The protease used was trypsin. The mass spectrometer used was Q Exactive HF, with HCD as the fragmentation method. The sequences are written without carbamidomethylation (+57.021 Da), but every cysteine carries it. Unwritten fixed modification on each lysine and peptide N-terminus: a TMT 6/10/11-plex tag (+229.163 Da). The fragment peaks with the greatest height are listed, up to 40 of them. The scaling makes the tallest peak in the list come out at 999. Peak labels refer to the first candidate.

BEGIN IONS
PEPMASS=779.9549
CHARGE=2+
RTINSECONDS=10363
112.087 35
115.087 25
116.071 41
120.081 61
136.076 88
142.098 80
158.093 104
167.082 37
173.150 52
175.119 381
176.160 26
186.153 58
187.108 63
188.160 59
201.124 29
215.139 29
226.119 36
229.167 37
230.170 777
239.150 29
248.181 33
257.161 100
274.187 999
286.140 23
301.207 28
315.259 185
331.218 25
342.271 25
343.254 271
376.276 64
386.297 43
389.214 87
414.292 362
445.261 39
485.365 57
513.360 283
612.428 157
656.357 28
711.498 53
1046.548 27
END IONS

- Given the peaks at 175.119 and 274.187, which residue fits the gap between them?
  Observed 99.068, residue mass 99.068, matched to valine (V).

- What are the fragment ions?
  175.12 (y_1 +R), 274.19 (y_2 +V), 389.21 (y_3 +D), 1046.55 (y_10), 343.25 (b_1 +I), 414.29 (b_2 +A), 513.36 (b_3 +V), 612.43 (b_4 +V), 711.50 (b_5 +V), 158.09 (y_1-NH3), 257.16 (y_2-NH3), 315.26 (a_1), 386.30 (a_2), 485.37 (a_3), 187.11 (int(SV)), 201.12 (int(VT)), 112.09 (R-NH3 immonium), 230.17 (whole tag)

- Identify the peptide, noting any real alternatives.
    IAVVVGSVTDDVR | near certain, 99%